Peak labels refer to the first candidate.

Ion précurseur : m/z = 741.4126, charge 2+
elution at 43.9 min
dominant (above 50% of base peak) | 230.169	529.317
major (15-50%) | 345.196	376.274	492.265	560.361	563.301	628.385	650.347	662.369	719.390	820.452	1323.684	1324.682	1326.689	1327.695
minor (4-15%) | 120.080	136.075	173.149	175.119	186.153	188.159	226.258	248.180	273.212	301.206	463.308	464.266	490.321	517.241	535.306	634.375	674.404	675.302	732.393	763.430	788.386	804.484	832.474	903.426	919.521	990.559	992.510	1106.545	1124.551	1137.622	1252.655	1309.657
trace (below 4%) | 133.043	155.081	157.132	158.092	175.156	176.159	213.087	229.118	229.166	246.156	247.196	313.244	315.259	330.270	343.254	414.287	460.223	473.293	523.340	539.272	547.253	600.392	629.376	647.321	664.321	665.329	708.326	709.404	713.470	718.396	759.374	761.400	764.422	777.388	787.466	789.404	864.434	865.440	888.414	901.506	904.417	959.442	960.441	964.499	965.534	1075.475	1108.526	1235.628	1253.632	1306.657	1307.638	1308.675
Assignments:
376.274 → y1
490.321 → y2
650.347 → y3
763.430 → y4
820.452 → y5
919.521 → y6
990.559 → y7
1137.622 → y8
345.196 → b1
492.265 → b2
563.301 → b3
662.369 → b4
719.390 → b5
832.474 → b6
992.510 → b7
1106.545 → b8
473.293 → y2-NH3
464.266 → a2
535.306 → a3
634.375 → a4
804.484 → a6
120.080 → imm F
133.043 → imm C(cam)
230.169 → tag ion
Possible identities:
1. [+229.1629]-DFAVGIC[+57.0215]NK[+229.1629] - near certain
PTMs: a TMT 6/10/11-plex tag on the N-terminus, carbamidomethylation on C7 and a TMT 6/10/11-plex tag on K9
Formula: C60[13C]8H110N14[15N]2O18S
Calculated monoisotopic mass: 1480.8114 Da
Precursor error: -0.5 ppm
Share of listed intensity explained: 52%
Backbone bonds with an ion: 8 of 8
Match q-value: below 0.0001
Residues the ladder does not order: none

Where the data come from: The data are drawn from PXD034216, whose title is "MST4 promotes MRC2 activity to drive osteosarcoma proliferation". Sampled organism(s): Homo sapiens. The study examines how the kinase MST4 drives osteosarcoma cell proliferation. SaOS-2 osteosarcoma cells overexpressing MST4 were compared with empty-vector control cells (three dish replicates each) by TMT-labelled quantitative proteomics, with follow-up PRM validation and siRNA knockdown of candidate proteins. Experimental condition: strain: SaOS-2; material: osteosarcoma cells; tmt mix: MST4 overexpression and empty vector control, three replicates each. Enzymatic digestion was performed using trypsin. Run on Orbitrap Fusion, fragmented with HCD.